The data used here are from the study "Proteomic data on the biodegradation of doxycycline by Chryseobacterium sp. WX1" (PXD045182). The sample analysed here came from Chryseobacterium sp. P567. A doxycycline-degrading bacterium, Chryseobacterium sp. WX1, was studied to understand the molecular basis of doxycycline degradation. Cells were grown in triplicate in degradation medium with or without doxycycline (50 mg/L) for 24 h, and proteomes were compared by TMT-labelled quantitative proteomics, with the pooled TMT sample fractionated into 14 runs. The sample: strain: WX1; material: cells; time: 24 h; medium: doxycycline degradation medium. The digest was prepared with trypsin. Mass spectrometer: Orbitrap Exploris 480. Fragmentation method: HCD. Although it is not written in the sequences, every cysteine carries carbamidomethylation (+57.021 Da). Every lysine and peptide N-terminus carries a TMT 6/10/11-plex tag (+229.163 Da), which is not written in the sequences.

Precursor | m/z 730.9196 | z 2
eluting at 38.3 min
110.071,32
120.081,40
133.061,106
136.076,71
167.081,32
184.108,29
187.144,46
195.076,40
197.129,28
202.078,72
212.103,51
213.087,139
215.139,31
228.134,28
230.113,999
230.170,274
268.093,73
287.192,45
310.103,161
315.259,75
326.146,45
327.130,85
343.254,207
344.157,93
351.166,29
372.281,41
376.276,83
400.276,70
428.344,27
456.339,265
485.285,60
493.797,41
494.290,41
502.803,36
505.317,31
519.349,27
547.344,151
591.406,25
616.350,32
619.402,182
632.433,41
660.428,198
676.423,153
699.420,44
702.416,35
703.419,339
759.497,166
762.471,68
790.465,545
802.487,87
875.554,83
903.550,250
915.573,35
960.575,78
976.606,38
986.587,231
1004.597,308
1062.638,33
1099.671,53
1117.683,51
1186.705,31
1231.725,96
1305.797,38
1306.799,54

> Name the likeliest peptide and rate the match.
IIYGNLTINPN (99%)

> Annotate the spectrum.
y(2)+ 230.113
b(5)+ 790.465
b(7)+ 1004.597
intact tag 230.170
b(2)+ 456.339
b(6)+ 903.550
b(7)-H2O+ 986.587
b(1)+ 343.254
b(3)+ 619.402
b(4)+ 676.423
y(2)-NH3+ 213.087
y(1)+ 133.061
b(9)+ 1231.725
y(3)+ 344.157
y(3)-NH3+ 327.130
a(6)+ 875.554
a(1)+ 315.259
Y immonium 136.076
a(5)+ 762.471
b(8)-H2O+ 1099.671
y(2)-H2O+ 212.103
b(8)+ 1117.683
LT-CO internal 187.144
y(3)-H2O+ 326.146
a(7)+ 976.606
LT internal 215.139
LT-H2O internal 197.129
NL internal 228.134
a(2)+ 428.344
a(3)+ 591.406

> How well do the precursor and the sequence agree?
Taking 730.9192 as the calculated m/z, the error equals +0.6 ppm.

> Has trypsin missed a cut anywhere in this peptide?
No missed sites.